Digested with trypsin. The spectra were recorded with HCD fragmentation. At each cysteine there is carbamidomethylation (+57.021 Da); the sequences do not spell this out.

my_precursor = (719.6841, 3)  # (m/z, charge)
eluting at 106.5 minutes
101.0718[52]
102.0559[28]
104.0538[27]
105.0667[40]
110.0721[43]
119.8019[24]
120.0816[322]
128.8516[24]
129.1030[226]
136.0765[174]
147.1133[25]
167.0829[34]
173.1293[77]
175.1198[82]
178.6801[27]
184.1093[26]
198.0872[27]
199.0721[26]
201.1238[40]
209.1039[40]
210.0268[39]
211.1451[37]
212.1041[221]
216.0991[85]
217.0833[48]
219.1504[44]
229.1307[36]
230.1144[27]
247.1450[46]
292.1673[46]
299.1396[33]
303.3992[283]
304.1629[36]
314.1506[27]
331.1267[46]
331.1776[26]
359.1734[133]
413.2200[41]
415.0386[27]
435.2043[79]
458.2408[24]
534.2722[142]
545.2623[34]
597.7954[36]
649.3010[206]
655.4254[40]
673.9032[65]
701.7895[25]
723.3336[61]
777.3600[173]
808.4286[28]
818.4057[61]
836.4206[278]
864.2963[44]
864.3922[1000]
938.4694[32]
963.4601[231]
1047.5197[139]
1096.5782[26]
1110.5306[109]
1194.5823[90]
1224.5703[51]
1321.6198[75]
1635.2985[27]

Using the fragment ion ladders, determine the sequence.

Precursor m/z 719.6841, charge 3+, neutral mass 2156.030 Da.

Here is the y series, read from the C-terminus and starting from water plus a proton (19.018):
y1 175.1198: +156.1020 = R
y2 304.1629: +129.0431 = E
y3 435.2043: +131.0414 = M
y4 534.2722: +99.0679 = V
y5 649.3010: +115.0288 = D
y6 777.3600: +128.0590 = Q
y7 864.3922: +87.0322 = S
y8 963.4601: +99.0679 = V
y9 1110.5306: +147.0705 = F
y10 1224.5703: +114.0397 = N
y11 1321.6198: +97.0495 = P
How far from the last y ion to MH+? 835.42 = a stretch that the mass alone does not identify

b fragments, read from the N-terminus, starting with one proton (1.007):
b2 292.1673: +291.1600 = a mass that would fit K + Y
b(n) 723.3336: +431.1663 = a stretch that the mass alone does not identify
b(n) 836.4206: +113.0870 = L/I
b(n) 1047.5197: +211.0991 = a mass that would fit N + P
b(n) 1194.5823: +147.0626 = F

So far the sequence reads [291.1600][431.1663]LPNFVSQDVMER, with masses in place of the unread parts. L is written for L/I.

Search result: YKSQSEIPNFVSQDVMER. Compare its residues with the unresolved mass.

291.1600 = YK (calculated 291.158)
431.1663 = SQSE (calculated 431.165)
The peptide's calculated mass is 2156.021 Da.

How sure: very strong, 99%
Assigned peaks:
101.0718: Imm-Q
102.0559: Imm-E
104.0538: Imm-M
120.0816: Imm-F
136.0765: Imm-Y
175.1198: y1
184.1093: int(PN-CO)
198.0872: int(SQ-H2O)
199.0721: int(SE-H2O)
211.1451: int(IP)
212.1041: int(PN)
216.0991: int(SQ)
217.0833: int(SE)
219.1504: int(FV-CO)
247.1450: int(FV)
292.1673: b2
304.1629: y2
331.1267: int(SQD)
359.1734: int(PNF)
435.2043: y3
458.2408: int(PNFV)
534.2722: y4
597.7954: b10(2+)
649.3010: y5
723.3336: b6
777.3600: y6
808.4286: a7
818.4057: b7-H2O
836.4206: b7
864.3922: y7
963.4601: y8
1047.5197: b9
1110.5306: y9
1194.5823: b10
1224.5703: y10
1321.6198: y11